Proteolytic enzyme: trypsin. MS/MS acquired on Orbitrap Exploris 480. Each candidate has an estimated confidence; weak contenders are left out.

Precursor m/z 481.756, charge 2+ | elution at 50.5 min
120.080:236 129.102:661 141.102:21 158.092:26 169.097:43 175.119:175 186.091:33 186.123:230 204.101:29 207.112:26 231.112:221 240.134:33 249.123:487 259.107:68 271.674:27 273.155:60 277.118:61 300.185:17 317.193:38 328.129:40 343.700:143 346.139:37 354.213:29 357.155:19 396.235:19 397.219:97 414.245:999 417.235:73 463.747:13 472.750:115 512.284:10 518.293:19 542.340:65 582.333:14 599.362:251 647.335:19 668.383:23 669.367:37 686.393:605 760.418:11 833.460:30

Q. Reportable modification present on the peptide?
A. Negative.

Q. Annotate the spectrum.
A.
414.25,y4
686.39,y7
249.12,a2
599.36,y6
120.08,immonium F
186.12,int GK
175.12,y1
343.70,y7++
472.75,precursor-H2O++
397.22,y4-NH3
417.24,y8++
259.11,b2-H2O
542.34,y5
277.12,b2
273.16,int SGK
169.10,int PA
317.19,y3
669.37,y7-NH3
346.14,b3-H2O
240.13,int PAA
833.46,y8
354.21,int GKPA
271.67,y5++
158.09,y1-NH3
668.38,y7-H2O
141.10,int PA-CO
396.24,y4-H2O
300.19,y6++
582.33,y6-NH3

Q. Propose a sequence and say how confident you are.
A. EFSGKPAAR
Certainty: 0.99

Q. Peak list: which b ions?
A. b2.

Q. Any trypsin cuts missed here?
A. No missed sites.